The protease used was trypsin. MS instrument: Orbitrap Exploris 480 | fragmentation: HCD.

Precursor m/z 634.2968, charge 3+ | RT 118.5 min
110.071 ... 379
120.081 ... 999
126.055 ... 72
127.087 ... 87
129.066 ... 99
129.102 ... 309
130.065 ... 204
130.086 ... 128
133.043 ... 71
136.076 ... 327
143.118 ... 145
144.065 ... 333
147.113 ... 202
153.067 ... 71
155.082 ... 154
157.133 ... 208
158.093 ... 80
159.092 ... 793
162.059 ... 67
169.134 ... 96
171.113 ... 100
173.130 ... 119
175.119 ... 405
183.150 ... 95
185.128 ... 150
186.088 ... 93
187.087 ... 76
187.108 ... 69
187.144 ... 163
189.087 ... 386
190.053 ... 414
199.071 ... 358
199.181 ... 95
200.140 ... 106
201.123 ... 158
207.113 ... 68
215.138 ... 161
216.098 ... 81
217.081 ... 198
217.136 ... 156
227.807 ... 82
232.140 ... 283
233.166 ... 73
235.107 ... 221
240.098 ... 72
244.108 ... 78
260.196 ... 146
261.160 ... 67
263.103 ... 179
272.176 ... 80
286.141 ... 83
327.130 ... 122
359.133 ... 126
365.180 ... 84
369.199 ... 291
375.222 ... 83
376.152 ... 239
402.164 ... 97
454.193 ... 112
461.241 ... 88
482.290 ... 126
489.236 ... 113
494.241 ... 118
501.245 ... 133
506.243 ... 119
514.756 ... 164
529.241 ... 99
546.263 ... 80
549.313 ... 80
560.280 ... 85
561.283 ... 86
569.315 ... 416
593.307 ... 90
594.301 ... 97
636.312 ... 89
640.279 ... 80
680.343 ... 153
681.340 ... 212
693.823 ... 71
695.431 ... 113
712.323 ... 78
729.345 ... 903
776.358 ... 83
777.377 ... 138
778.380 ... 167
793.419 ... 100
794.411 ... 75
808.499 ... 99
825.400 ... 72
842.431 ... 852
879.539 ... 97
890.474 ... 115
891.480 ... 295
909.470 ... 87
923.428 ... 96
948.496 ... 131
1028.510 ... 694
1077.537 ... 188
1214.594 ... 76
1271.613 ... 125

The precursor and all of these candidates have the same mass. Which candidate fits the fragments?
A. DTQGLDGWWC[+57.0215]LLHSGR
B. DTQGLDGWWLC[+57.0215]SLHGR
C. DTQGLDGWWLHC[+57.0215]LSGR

Candidate B. b and y ions that find a matching peak: 12 for A, 16 for B and 13 for C.

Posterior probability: 0.99
Assigned peaks:
- y1, 175.119
- y2, 232.140
- y3, 369.199
- y4, 482.290
- y5, 569.315
- y6, 729.345
- y6(2+), 365.180
- y7, 842.431
- y8, 1028.510
- y8(2+), 514.756
- y9, 1214.594
- y10, 1271.613
- y10(2+), 636.312
- y11(2+), 693.823
- b2, 217.081
- b4, 402.164
- y1-NH3, 158.093
- y6-NH3, 712.323
- y7-NH3, 825.400
- y8-NH3(2+), 506.243
- b2-H2O, 199.071
- b3-H2O, 327.130
- a2, 189.087
- GL-CO internal, 143.118
- GL internal, 171.113
- SL-CO internal, 173.130
- QG internal, 186.088
- SL internal, 201.123
- GW internal, 244.108
- GLD internal, 286.141
- DGW internal, 359.133
- imm. H, 110.071
- imm. C(cam), 133.043
- imm. W, 159.092